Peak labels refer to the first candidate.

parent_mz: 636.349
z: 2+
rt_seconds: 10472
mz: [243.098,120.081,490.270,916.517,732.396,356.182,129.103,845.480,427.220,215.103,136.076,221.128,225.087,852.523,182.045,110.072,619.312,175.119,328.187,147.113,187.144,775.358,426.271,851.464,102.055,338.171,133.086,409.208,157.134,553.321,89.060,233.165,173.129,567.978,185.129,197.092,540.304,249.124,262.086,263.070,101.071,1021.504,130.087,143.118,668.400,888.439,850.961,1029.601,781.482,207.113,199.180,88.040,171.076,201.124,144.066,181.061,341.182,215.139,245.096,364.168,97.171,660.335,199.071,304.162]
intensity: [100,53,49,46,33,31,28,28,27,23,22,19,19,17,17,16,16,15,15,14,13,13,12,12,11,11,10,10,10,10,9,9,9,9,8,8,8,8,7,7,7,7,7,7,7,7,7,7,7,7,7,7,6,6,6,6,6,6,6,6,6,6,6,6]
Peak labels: {"y1": 147.113, "y4": 490.270, "y5": 619.312, "y6": 732.396, "y7": 845.480, "y8": 916.517, "y9": 1029.601, "b2": 243.098, "b3": 356.182, "b4": 427.220, "b5": 540.304, "y1-H2O": 129.103, "y1-NH3": 130.087, "y4-CH4SO": 426.271, "y6-CH4SO": 668.400, "y7-CH4SO": 781.482, "y8-CH4SO": 852.523, "b2-H2O": 225.087, "b3-H2O": 338.171, "b4-H2O": 409.208, "a1": 144.066, "a2": 215.103, "a3": 328.187, "internal AI-CO": 157.134, "internal AI": 185.129, "internal PM[+15.9949]": 245.096, "Imm-E": 102.055}
Leading candidate: [+42.0106]-EAIALLEPM[+15.9949]VK [moderate]

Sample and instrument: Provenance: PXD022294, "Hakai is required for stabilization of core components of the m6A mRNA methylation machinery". Sample from Drosophila melanogaster. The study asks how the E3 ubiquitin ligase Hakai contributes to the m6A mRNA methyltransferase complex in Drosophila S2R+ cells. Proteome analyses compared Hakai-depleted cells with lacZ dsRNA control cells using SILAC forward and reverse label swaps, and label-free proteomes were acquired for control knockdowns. Sample conditions: strain: S2R+; material: cells; genotype: control knockdown (lacZ dsRNA). Proteolysis: trypsin. Tandem mass spectra were obtained on Q Exactive Plus by means of HCD fragmentation.